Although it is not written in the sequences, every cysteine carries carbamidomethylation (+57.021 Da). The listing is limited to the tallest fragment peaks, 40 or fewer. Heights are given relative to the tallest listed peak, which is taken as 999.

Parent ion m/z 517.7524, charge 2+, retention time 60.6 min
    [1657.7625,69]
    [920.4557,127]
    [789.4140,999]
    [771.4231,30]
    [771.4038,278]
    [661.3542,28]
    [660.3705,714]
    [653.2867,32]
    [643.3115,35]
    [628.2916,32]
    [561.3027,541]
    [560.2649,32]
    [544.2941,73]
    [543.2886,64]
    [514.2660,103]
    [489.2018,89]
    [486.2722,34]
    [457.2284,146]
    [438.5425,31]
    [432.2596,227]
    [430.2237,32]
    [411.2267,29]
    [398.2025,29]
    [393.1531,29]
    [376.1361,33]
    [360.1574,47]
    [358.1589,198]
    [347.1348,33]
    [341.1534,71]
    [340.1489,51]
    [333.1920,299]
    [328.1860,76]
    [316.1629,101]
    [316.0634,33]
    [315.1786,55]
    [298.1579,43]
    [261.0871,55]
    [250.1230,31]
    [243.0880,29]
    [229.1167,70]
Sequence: GGMEVEVWK (0.99)
Modifications: none | Precursor mass error: -0.0 ppm | Explained intensity: 83% | Cleavages seen: 6 of 8 | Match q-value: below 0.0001
Assigned peaks:
    [1657.7625,69] (?)
    [920.4557,127] (y7)
    [789.4140,999] (y6)
    [771.4231,30] (?)
    [771.4038,278] (y6-H2O)
    [661.3542,28] (?)
    [660.3705,714] (y5)
    [653.2867,32] (?)
    [643.3115,35] (?)
    [628.2916,32] (?)
    [561.3027,541] (y4)
    [560.2649,32] (?)
    [544.2941,73] (?)
    [543.2886,64] (y4-H2O)
    [514.2660,103] (internal VEVW)
    [489.2018,89] (internal MEVE)
    [486.2722,34] (?)
    [457.2284,146] (internal EVEV)
    [438.5425,31] (?)
    [432.2596,227] (y3)
    [430.2237,32] (?)
    [411.2267,29] (?)
    [398.2025,29] (?)
    [393.1531,29] (?)
    [376.1361,33] (?)
    [360.1574,47] (internal MEV)
    [358.1589,198] (internal EVE)
    [347.1348,33] (?)
    [341.1534,71] (?)
    [340.1489,51] (internal EVE-H2O)
    [333.1920,299] (y2)
    [328.1860,76] (internal VEV)
    [316.1629,101] (y2-NH3)
    [316.0634,33] (?)
    [315.1786,55] (y2-H2O)
    [298.1579,43] (?)
    [261.0871,55] (?)
    [250.1230,31] (?)
    [243.0880,29] (?)
    [229.1167,70] (internal EV)

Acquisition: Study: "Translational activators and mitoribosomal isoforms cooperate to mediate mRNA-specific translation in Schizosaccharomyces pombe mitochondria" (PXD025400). Sample: Schizosaccharomyces pombe 927. Sample conditions: material: mitochondria; extract: anti-cMyc immunoprecipitate. Enzyme: trypsin. Spectra were acquired on timsTOF Pro.